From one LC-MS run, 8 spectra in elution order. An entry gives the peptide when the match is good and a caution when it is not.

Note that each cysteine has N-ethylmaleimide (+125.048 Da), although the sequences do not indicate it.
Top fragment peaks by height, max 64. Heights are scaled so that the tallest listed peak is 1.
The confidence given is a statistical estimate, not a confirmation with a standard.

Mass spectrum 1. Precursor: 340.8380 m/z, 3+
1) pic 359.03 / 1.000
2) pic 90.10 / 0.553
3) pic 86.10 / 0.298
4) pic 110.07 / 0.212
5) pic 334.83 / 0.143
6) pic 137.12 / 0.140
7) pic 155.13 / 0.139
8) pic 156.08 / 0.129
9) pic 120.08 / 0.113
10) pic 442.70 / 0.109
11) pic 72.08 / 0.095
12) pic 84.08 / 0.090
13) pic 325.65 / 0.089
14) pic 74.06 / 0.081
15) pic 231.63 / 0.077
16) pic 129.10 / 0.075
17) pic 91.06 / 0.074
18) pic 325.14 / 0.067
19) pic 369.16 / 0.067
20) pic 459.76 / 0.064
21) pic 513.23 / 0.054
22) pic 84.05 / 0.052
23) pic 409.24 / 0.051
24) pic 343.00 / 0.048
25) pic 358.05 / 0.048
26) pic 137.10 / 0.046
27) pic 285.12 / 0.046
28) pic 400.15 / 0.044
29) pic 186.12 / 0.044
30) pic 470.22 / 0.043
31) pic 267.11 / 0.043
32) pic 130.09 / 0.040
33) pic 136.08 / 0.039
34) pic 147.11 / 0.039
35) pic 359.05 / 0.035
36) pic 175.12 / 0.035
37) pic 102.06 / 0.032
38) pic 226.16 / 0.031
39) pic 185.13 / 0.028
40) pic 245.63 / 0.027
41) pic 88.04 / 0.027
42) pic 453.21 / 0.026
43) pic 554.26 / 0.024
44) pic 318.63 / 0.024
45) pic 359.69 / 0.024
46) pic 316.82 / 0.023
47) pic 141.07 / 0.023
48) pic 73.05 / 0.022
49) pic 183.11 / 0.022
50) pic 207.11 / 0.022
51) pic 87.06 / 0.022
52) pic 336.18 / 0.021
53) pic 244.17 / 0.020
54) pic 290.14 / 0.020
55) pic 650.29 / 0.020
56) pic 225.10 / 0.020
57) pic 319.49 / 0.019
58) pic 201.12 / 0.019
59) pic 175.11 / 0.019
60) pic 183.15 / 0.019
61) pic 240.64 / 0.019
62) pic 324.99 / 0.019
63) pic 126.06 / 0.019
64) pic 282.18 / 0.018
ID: K(+8)FSHLDEH
Estimated confidence: 99%
Cleavages seen: 7 of 7 | Order not fixed by the main ion series: none
Interpreted peaks: y1 +H = 156.08 | y2 +E = 285.12 | y3 +D = 400.15 | y4 +L = 513.23 | y5 +H = 650.29 | y5^2+ = 325.65 | y6^2+ +S = 369.16 | y7^2+ +F = 442.70 | y2-H2O = 267.11 | SHLD internal = 453.21 | immonium E-H2O = 84.05 | immonium L/I = 86.10 | immonium D = 88.04 | immonium E = 102.06 | immonium H = 110.07 | immonium F = 120.08

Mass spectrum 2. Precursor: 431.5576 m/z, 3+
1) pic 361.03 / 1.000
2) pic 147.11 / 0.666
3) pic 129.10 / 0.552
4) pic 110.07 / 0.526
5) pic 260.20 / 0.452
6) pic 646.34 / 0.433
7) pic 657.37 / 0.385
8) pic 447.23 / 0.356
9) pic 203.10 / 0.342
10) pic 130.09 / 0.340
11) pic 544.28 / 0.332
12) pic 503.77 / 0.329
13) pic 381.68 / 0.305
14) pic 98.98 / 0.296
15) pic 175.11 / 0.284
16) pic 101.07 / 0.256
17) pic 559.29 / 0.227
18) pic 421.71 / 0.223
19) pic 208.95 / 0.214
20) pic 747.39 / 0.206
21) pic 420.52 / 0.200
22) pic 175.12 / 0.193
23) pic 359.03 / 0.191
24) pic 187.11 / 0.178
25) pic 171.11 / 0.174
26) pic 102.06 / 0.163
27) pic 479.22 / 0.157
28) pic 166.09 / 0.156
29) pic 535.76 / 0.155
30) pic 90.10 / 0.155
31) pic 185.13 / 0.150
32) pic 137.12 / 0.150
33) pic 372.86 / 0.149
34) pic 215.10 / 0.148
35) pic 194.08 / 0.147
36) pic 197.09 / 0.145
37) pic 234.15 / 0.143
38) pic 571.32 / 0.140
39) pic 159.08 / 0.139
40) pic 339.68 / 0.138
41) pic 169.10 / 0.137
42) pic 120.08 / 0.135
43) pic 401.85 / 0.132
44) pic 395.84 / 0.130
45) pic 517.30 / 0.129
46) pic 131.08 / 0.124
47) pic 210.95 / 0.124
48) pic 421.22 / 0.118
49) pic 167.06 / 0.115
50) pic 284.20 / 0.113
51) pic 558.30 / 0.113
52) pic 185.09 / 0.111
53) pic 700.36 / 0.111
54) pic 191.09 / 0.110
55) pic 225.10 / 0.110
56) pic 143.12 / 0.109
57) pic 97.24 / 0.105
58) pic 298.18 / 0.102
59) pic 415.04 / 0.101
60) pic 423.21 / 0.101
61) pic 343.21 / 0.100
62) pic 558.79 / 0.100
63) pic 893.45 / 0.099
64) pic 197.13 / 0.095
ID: ASQLGSAHEVQR(+10)
Estimated confidence: 40%
Interpreted peaks: y1 +R(+10) = 185.13 | y5^2+ = 339.68 | y8 +GSA = 893.45 | y8^2+ = 447.23 | y9^2+ +L = 503.77 | b2 +AS = 159.08 | y10-H2O^2+ = 558.79 | y10-NH3^2+ = 559.29 | a2 = 131.08 | immonium Q = 101.07 | immonium E = 102.06 | immonium H = 110.07

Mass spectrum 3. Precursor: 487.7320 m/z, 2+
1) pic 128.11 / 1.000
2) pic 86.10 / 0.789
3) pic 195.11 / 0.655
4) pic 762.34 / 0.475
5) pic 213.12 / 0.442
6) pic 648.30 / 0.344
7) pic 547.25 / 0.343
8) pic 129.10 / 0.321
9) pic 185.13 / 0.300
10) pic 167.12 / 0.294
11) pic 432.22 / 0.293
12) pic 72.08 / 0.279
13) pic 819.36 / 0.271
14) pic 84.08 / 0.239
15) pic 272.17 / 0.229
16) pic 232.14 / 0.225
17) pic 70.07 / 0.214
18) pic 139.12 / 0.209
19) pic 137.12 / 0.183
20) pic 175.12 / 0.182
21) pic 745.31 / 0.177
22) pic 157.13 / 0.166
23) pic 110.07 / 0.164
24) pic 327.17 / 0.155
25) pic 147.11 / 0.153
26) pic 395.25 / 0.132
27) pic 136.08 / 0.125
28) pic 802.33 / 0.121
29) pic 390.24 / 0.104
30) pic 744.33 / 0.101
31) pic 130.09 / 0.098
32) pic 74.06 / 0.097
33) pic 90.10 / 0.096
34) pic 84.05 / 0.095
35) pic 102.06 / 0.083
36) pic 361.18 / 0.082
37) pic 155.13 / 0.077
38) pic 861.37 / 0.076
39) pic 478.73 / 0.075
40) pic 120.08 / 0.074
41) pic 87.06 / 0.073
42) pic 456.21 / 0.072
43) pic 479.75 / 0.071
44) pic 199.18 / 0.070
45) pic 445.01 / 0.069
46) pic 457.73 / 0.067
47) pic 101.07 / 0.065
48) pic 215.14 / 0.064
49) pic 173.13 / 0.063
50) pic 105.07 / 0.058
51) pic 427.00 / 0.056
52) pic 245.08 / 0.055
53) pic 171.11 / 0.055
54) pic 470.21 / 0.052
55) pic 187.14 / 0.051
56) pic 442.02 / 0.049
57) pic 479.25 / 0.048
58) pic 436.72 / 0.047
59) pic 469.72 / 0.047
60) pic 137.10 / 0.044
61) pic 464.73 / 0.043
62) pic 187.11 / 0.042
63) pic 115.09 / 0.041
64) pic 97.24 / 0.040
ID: (ac)-IGNTDAEGR
Estimated confidence: 85%
Cleavages seen: 8 of 8 | Order not fixed by the main ion series: none
Interpreted peaks: y1 +R = 175.12 | y2 +G = 232.14 | y3 +E = 361.18 | y4 +A = 432.22 | y5 +D = 547.25 | y6 +T = 648.30 | y7 +N = 762.34 | y8 +G = 819.36 | b2 +(ac)-IG = 213.12 | b3 +N = 327.17 | y7-H2O = 744.33 | y7-NH3 = 745.31 | y8-NH3 = 802.33 | b2-H2O = 195.11 | a1 = 128.11 | a2 = 185.13 | precursor-H2O^2+ = 478.73 | immonium T = 74.06 | immonium E-H2O = 84.05 | immonium L/I = 86.10 | immonium N = 87.06 | immonium E = 102.06

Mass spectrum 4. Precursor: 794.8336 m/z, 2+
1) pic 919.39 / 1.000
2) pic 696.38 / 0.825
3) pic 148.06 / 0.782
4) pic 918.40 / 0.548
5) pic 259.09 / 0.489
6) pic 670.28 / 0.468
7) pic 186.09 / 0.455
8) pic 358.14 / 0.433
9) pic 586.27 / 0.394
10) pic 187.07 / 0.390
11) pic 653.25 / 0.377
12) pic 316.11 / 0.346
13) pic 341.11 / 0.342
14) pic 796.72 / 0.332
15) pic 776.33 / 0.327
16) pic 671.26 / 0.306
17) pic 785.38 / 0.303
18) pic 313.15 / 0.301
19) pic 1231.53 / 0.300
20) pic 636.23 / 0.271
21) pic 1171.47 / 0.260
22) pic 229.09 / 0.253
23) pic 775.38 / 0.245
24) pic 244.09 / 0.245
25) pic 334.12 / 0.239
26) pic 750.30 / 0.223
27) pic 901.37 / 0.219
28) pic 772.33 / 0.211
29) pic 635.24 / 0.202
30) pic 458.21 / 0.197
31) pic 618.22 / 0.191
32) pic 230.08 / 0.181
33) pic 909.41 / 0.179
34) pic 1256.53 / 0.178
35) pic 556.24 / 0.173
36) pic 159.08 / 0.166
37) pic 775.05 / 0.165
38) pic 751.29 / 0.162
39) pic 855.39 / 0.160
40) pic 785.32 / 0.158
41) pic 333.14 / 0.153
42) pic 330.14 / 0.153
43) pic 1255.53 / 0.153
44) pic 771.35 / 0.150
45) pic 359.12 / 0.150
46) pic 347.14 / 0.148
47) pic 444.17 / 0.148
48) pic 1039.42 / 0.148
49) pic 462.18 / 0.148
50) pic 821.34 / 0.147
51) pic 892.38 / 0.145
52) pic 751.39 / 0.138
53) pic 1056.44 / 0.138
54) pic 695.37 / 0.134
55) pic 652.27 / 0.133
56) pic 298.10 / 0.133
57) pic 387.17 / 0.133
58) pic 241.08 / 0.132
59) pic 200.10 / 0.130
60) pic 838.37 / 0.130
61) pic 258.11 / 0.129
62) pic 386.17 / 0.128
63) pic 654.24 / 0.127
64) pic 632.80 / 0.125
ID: GGNEPTNPAAM(ox)AQ(deam)GQE
Estimated confidence: 90%
Other candidates: GGNEPTNPAAM(ox)AQGQ(deam)E (confidence 10%)
The site of the modification is ambiguous.
Cleavages seen: 10 of 15 | Order not fixed by the main ion series: G1-N3, P5-T6, P8-A9, G14-Q15
Interpreted peaks for the first candidate: y1 +E = 148.06 | y3 +GQ = 333.14 | y4 +Q(deam) = 462.18 | y7 +AM(ox)A = 751.29 | y9 +PA = 919.39 | y12 +PTN = 1231.53 | b3 +GGN = 229.09 | b4 +E = 358.14 | b6 +PT = 556.24 | b7 +N = 670.28 | b9 +PA = 838.37 | b10 +A = 909.41 | b11 +M(ox) = 1056.44 | b13 +AQ(deam) = 1256.53 | y2-H2O = 258.11 | y2-NH3 = 259.09 | y3-NH3 = 316.11 | y4-H2O = 444.17 | y9-CH4SO = 855.39 | y9-H2O = 901.37 | b4-NH3 = 341.11 | b7-H2O = 652.27 | b7-NH3 = 653.25 | b8-NH3 = 750.30 | b9-NH3 = 821.34 | b10-NH3 = 892.38 | b11-NH3 = 1039.42 | a4 = 330.14 | Q(deam)G-CO internal = 159.08 | GQ internal = 186.09 | Q(deam)G internal = 187.07 | NE internal = 244.09 | PTN internal = 313.15 | AQ(deam)GQ internal = 386.17 | PAAM(ox) internal = 387.17 | PAAM(ox)A internal = 458.21

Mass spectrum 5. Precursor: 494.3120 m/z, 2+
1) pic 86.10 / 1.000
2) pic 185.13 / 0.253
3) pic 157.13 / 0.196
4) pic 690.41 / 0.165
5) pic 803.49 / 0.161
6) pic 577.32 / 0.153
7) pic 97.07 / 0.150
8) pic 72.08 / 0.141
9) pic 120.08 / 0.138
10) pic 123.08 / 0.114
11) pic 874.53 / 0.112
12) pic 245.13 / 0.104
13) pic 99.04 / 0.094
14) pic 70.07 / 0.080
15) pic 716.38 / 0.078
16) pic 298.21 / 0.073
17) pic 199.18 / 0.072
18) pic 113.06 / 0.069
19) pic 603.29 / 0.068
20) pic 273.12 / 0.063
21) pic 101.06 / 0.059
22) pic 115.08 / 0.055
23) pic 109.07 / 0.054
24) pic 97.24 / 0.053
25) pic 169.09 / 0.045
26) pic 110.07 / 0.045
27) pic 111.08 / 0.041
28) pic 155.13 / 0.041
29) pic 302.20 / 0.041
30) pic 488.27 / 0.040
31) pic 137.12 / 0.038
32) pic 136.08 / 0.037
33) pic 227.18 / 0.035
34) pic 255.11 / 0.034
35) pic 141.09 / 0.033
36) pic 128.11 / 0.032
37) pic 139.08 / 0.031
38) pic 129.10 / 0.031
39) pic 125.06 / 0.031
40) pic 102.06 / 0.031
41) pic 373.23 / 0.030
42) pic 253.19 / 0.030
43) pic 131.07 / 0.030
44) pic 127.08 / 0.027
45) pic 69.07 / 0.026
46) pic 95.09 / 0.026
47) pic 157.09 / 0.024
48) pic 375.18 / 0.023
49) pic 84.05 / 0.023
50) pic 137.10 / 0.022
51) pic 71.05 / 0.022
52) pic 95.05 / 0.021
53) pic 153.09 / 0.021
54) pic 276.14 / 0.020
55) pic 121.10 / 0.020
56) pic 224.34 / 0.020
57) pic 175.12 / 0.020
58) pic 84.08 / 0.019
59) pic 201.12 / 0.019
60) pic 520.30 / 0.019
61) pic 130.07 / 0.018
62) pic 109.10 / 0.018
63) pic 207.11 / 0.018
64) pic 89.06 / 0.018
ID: IAILGFAFK(+8)
Estimated confidence: 99%
Cleavages seen: 8 of 8 | Order not fixed by the main ion series: none
Interpreted peaks: y1 +K(+8) = 155.13 | y2 +F = 302.20 | y3 +A = 373.23 | y4 +F = 520.30 | y5 +G = 577.32 | y6 +L = 690.41 | y7 +I = 803.49 | y8 +A = 874.53 | b2 +IA = 185.13 | b3 +I = 298.21 | y1-H2O = 137.12 | a2 = 157.13 | IL-CO internal = 199.18 | IL internal = 227.18 | GFA internal = 276.14 | immonium L/I = 86.10 | immonium F = 120.08

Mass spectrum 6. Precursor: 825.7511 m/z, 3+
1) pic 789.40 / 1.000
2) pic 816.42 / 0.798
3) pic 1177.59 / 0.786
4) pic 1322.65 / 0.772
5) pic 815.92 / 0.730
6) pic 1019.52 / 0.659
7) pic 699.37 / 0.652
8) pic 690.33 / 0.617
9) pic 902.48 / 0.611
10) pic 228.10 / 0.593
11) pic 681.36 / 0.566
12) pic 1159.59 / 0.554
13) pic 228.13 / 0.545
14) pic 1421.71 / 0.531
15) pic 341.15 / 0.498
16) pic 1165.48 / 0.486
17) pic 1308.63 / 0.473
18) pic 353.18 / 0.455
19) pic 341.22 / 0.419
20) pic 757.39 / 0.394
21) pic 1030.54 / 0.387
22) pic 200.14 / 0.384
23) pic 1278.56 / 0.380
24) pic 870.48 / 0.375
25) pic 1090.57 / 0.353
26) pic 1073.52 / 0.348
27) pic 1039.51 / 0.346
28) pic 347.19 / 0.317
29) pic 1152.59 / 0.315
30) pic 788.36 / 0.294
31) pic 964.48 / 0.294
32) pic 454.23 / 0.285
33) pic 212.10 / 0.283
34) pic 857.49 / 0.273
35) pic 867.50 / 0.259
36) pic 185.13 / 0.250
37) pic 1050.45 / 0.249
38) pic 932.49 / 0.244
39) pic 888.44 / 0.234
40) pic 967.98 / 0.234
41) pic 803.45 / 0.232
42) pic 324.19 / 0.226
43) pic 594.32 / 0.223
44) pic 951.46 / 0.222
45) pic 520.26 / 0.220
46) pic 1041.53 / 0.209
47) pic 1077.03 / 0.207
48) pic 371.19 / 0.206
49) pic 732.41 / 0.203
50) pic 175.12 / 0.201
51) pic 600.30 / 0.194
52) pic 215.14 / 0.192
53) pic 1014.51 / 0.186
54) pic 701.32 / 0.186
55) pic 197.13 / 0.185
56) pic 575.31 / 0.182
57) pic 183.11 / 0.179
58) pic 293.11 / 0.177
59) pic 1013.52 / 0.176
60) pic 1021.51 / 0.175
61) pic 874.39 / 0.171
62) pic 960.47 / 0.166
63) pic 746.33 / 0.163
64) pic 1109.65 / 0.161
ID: ENKVEVPNEIYEQLVDEVAEK isolated at M+1
Estimated confidence: 99%
Cleavages seen: 11 of 20 | Order not fixed by the main ion series: E1-E5, P7-E9, E17-V18, A19-K21
Interpreted peaks: y3 +AEK = 347.19 | y5 +EV = 575.31 | y6 +D = 690.33 | y7 +V = 789.40 | y8 +L = 902.48 | y9 +Q = 1030.54 | y10 +E = 1159.59 | y11 +Y = 1322.65 | y15^2+ = 888.44 | b5 = 600.30 | b6 +V = 699.37 | b9 +PNE = 1039.51 | b9^2+ = 520.26 | b10 +I = 1152.59 | y9-NH3 = 1013.52 | b4-NH3 = 454.23 | b6-H2O = 681.36 | b9-H2O = 1021.51 | PNE internal = 341.15 | QLV internal = 341.22 | EQL-H2O internal = 353.18 | EQL internal = 371.19 | PNEIYE internal = 746.33

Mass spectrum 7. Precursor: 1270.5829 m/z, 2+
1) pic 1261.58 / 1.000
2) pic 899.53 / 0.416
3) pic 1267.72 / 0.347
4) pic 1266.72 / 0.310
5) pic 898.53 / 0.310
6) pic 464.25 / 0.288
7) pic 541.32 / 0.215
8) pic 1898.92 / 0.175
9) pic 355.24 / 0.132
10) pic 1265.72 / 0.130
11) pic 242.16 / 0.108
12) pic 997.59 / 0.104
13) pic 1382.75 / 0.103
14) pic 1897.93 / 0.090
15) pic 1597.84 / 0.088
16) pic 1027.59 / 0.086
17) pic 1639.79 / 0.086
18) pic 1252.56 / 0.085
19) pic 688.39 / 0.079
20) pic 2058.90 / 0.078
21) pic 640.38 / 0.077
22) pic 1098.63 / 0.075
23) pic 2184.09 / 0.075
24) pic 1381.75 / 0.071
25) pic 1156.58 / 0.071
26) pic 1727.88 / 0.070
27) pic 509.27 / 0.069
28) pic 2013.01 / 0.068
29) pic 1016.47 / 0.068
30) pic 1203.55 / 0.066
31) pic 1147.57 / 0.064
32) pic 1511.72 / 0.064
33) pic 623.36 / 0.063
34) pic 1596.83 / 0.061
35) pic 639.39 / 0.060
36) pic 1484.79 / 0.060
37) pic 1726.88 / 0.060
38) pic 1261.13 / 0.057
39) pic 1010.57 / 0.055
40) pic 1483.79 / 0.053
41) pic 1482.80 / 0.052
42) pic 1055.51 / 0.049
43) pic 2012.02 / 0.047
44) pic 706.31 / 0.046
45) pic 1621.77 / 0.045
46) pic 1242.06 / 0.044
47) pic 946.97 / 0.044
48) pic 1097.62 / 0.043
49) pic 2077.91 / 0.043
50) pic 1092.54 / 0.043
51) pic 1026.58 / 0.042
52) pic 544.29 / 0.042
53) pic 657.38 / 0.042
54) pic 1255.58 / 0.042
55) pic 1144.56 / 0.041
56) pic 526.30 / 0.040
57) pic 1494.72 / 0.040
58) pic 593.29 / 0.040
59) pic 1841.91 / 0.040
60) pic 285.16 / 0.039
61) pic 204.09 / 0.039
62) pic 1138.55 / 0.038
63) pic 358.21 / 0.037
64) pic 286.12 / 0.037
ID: (ac)-NFTEDFDDEKLKEFFEPYGK
Estimated confidence: 35%
Interpreted peaks: y4 = 464.25 | y5 +E = 593.29 | y8 +EFF = 1016.47 | y9 +K = 1144.56 | b2-H2O = 286.12 | b16-H2O = 2058.90 | precursor-H2O^2+ = 1261.58

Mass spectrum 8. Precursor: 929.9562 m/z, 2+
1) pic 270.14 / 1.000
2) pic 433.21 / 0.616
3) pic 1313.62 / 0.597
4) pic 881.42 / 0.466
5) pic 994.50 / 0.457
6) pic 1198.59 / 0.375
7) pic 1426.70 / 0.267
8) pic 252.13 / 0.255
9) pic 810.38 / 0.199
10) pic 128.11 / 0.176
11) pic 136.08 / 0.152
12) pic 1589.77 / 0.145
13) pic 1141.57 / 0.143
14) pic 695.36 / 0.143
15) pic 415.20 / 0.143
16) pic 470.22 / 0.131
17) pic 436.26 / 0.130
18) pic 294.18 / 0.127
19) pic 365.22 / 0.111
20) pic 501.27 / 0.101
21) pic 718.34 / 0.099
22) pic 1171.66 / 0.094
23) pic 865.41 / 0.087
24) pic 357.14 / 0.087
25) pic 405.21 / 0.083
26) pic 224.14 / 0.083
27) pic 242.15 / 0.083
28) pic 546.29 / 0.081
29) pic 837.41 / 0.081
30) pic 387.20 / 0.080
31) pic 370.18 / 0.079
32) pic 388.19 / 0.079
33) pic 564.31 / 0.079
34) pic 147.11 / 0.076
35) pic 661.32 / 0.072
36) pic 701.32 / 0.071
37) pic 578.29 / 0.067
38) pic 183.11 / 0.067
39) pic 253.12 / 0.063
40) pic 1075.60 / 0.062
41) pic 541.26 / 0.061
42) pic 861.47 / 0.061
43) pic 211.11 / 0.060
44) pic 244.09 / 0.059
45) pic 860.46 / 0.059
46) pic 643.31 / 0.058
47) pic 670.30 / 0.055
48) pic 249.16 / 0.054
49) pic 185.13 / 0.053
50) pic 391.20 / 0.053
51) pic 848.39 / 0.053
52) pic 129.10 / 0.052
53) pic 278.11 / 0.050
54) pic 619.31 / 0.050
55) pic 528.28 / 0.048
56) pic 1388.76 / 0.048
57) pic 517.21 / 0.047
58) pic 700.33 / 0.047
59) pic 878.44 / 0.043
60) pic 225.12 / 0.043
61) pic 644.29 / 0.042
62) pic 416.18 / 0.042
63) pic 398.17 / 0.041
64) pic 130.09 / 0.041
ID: not identified

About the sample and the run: organism=Drosophila melanogaster. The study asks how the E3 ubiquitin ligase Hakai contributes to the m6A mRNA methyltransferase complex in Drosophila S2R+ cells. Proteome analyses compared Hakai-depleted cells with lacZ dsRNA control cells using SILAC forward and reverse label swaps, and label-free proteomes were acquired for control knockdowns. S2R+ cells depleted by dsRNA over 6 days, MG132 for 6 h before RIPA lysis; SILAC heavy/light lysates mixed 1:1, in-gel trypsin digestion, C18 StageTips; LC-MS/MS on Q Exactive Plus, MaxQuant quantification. Sample conditions: strain: S2R+; material: cells; silac mix: Hakai knockdown (heavy) vs lacZ control knockdown (light), forward. The proteins had been digested by trypsin. Instrument: Q Exactive Plus, HCD.